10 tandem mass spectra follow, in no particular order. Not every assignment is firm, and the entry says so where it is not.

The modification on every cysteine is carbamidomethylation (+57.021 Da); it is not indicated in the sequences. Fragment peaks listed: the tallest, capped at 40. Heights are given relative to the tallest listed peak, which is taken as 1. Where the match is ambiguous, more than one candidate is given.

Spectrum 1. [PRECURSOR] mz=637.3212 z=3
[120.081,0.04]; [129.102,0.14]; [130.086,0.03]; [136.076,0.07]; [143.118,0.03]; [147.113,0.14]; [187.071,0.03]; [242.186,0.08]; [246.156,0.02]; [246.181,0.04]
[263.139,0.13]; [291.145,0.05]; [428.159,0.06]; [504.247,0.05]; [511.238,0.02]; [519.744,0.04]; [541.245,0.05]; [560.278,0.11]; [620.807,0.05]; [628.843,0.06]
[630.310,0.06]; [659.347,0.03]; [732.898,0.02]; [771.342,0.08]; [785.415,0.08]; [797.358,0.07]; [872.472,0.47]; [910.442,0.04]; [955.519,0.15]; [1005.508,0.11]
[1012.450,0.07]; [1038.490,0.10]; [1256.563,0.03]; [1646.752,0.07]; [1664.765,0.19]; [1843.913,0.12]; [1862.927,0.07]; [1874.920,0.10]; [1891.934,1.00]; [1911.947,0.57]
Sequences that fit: {"EGMQLISEKPETEAVVK with a sodium ion in place of a proton (+21.982 Da) (unlocalised)": 0.40, "none of these": 0.60}
Precursor neutral mass: 1908.942 Da
Explained peaks:
129.10 → y1-H2O
130.09 → y1-NH3
147.11 → y1
187.07 → b2
246.18 → y2
428.16 → b4-H2O
511.24 → b9-NH3^2
519.74 → b9^2
541.25 → b5-H2O
732.90 → y13^2
872.47 → y8
1038.49 → b9
1664.77 → b15

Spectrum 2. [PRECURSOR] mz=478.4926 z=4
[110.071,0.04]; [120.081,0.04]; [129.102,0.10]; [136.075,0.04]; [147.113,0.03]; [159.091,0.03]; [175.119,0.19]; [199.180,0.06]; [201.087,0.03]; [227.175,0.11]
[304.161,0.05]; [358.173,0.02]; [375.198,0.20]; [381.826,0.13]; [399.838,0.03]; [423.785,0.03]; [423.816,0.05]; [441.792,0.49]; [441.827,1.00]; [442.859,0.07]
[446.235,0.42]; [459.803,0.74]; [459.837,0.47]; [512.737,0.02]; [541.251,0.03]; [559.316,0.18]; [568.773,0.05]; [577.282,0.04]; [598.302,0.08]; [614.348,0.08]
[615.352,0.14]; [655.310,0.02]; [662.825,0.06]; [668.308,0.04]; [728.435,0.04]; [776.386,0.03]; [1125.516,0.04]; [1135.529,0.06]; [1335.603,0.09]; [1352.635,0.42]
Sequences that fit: {"KTTLQVDTLNAELAAER and a calcium ion in place of two protons (+37.947 Da), position not fixed by the fragments": 0.40, "none of these": 0.60}
Precursor neutral mass: 1909.941 Da
Explained peaks:
175.12 → y1
304.16 → y2
358.17 → y3-NH3
375.20 → y3
446.24 → y4
512.74 → y9^2
559.32 → y5
668.31 → b12-NH3^2
1125.52 → y10
1335.60 → b12-NH3
1352.64 → b12

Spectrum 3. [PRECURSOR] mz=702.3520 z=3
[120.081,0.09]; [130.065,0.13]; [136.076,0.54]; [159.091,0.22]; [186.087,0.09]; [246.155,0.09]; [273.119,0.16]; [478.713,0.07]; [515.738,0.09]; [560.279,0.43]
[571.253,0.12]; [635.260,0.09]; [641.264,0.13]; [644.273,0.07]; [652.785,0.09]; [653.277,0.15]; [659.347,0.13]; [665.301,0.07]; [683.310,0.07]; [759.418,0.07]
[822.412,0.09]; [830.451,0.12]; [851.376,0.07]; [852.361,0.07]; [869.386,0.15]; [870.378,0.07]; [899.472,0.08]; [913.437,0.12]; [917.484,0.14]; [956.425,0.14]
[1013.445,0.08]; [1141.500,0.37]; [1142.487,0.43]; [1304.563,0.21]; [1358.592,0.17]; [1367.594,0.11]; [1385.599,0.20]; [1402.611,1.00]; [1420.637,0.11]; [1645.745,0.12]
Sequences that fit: {"SRPFTVAASFQSTSVKS[Phospho]PK": 0.45, "SRPFTVAASFQSTS[Phospho]VKSPK": 0.05, "none of these": 0.50}
Precursor neutral mass: 2104.034 Da
Explained peaks for the first candidate:
120.08 → immonium F
665.30 → y12-NH3^2
759.42 → b7
830.45 → b8
899.47 → b9-H2O
913.44 → y8
917.48 → b9

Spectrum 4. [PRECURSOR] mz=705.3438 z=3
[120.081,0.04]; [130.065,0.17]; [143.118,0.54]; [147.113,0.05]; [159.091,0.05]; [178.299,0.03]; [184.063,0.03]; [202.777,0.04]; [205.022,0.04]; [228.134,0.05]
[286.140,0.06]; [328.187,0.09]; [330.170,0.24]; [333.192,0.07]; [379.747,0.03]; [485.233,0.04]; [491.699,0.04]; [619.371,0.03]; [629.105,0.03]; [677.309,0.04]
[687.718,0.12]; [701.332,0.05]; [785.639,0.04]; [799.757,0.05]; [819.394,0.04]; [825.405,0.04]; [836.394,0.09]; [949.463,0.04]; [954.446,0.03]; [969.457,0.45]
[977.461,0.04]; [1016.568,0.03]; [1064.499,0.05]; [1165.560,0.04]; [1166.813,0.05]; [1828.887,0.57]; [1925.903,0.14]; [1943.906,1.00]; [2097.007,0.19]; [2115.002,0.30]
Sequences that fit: none found
Precursor neutral mass: 2113.010 Da

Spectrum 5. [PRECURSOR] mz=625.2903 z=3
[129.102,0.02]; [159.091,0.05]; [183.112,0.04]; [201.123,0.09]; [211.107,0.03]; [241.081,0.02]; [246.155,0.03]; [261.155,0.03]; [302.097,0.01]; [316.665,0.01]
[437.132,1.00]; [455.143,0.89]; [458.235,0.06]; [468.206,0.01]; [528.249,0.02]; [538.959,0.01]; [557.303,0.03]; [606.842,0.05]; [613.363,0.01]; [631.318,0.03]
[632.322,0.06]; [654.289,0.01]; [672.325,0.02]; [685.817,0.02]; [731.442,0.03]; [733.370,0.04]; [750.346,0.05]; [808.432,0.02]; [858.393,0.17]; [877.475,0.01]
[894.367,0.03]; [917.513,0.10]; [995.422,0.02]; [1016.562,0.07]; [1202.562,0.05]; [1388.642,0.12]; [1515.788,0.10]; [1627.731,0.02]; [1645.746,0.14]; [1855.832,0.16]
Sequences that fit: unassigned
Precursor neutral mass: 1872.849 Da

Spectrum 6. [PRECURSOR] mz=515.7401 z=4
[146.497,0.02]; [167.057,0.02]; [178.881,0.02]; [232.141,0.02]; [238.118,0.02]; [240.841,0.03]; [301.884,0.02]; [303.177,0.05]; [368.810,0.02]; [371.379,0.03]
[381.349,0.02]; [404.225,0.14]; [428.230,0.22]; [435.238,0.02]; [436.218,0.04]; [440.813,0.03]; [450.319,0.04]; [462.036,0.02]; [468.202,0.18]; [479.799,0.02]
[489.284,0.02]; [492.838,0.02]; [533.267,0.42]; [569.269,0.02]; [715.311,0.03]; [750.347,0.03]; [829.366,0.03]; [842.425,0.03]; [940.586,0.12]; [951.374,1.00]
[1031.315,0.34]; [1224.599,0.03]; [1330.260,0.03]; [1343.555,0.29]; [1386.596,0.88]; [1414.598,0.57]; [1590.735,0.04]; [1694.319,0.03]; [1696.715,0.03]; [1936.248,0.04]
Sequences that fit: {"IDQWLEQYTQAIETAGR, carrying a calcium ion in place of two protons (+37.947 Da) at an undetermined site": 0.40, "none of these": 0.60}
Precursor neutral mass: 2058.931 Da
Explained peaks:
232.14 → y2
303.18 → y3
404.23 → y4
428.23 → int(QWL)
533.27 → y5
951.37 → b7
1343.56 → b10
1386.60 → a11
1414.60 → b11

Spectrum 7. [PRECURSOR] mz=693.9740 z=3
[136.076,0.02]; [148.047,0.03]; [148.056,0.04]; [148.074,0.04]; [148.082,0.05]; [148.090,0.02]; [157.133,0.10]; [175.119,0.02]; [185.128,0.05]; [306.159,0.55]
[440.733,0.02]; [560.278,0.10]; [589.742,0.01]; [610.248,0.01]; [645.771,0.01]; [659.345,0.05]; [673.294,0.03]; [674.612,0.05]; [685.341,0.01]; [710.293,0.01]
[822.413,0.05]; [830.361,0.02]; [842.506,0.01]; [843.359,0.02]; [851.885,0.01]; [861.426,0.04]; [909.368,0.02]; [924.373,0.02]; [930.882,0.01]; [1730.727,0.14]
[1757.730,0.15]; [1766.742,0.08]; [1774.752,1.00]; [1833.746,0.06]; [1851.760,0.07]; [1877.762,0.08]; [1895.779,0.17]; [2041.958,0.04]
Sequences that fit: {"ALEEETKNHEAQIQDMR + a calcium ion in place of two protons (+37.947 Da) (site open)": 0.90}
Precursor neutral mass: 2078.900 Da
Explained peaks:
157.13 → a2
175.12 → y1
185.13 → b2
306.16 → y2
610.25 → b10^2
645.77 → b11^2
830.36 → b14^2
861.43 → y7
1757.73 → b15-NH3
1766.74 → y14
1774.75 → b15
1877.76 → y15-H2O
1895.78 → y15

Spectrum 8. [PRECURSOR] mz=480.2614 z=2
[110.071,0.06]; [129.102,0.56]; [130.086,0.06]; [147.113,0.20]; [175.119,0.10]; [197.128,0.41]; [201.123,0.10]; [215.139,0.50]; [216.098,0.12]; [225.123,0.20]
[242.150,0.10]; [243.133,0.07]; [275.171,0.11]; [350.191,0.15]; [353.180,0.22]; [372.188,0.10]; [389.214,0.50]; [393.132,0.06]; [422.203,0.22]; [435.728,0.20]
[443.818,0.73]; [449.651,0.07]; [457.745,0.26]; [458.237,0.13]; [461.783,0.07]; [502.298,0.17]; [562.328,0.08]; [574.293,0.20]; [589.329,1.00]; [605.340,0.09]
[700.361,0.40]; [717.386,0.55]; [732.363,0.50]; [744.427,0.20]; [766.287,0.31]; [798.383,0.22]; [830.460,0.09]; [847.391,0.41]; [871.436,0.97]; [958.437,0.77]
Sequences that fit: {"ELQSINQK": 0.90}
Precursor neutral mass: 958.508 Da
Explained peaks:
129.10 → y1-H2O
130.09 → y1-NH3
147.11 → y1
215.14 → a2
225.12 → b2-H2O
243.13 → b2
275.17 → y2
350.19 → y6-H2O^2
353.18 → b3-H2O
372.19 → y3-NH3
389.21 → y3
502.30 → y4
589.33 → y5
700.36 → y6-NH3
717.39 → y6

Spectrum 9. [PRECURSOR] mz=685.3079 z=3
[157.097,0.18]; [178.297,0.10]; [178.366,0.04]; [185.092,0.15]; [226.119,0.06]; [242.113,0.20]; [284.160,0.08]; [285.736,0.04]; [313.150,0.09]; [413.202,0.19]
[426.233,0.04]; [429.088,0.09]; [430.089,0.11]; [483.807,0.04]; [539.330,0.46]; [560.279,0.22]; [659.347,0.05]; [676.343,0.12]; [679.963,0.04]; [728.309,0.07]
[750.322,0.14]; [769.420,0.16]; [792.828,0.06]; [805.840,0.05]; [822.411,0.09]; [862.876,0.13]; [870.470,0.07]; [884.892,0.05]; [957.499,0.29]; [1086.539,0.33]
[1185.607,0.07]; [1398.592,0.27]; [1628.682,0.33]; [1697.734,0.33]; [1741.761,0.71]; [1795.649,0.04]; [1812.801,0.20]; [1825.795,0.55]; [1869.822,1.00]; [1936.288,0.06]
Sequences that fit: no confident match
Precursor neutral mass: 2052.902 Da

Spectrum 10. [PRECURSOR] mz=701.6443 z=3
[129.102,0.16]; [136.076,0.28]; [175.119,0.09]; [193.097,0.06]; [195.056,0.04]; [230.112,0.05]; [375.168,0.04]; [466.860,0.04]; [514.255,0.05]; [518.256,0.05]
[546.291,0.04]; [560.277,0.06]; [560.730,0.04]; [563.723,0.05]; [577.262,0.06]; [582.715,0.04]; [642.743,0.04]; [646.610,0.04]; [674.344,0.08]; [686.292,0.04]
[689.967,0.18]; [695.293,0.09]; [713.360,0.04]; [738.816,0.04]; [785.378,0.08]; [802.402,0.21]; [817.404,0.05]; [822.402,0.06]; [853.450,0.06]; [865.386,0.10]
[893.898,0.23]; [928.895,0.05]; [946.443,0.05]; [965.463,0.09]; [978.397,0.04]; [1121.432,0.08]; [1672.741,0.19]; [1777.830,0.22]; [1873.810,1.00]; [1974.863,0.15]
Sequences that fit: {"QTSGGPVDASSEYQQELER with a sodium ion in place of a proton (+21.982 Da); the site is not settled": 0.90}
Precursor neutral mass: 2101.911 Da
Explained peaks:
136.08 → immonium Y
175.12 → y1
230.11 → b2
546.29 → y4
674.34 → y5
738.82 → y12^2
785.38 → y6-NH3
802.40 → y6
865.39 → y15^2
893.90 → y16^2
928.90 → y17-NH3^2
965.46 → y7
1121.43 → b12-NH3
1672.74 → y14
1873.81 → y17
1974.86 → y18

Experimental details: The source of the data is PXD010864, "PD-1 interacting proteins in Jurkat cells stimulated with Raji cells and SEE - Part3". The sample was obtained from Homo sapiens. Digested with trypsin. MS used: Orbitrap Fusion Lumos. These are deconvoluted peaks, so an ion of higher charge, the precursor included, can appear at its 1+ m/z.